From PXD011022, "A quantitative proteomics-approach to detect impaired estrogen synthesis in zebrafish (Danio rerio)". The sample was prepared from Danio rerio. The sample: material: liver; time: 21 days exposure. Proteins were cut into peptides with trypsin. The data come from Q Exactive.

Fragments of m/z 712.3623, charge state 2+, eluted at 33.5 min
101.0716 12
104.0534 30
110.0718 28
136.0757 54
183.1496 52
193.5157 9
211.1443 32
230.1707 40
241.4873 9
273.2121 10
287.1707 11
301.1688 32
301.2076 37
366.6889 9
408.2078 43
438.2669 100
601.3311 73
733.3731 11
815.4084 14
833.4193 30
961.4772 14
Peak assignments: [(101.0716, "immonium Q"), (104.0534, "immonium M"), (110.0718, "immonium H"), (136.0757, "immonium Y"), (183.1496, "PL-CO internal"), (211.1443, "PL internal"), (230.1707, "intact tag"), (273.2121, "a1+"), (301.2076, "b1+"), (408.2078, "b5-H2O++"), (438.2669, "b2+"), (601.3311, "b3+"), (815.4084, "b5-H2O+"), (833.4193, "b5+"), (961.4772, "b6+")]
Hits:
1. (tmt)-AHYMTQPLAY: 99%
Modified residues: a TMT 6/10/11-plex tag on the N-terminus
Formula: C63[13C]4H99N14[15N]O17S
Precursor error: -4.8 ppm
Intensity explained: 88%
Organism: Danio rerio
Precursor neutral mass: 1422.710 Da
Termini: one end was not made by the enzyme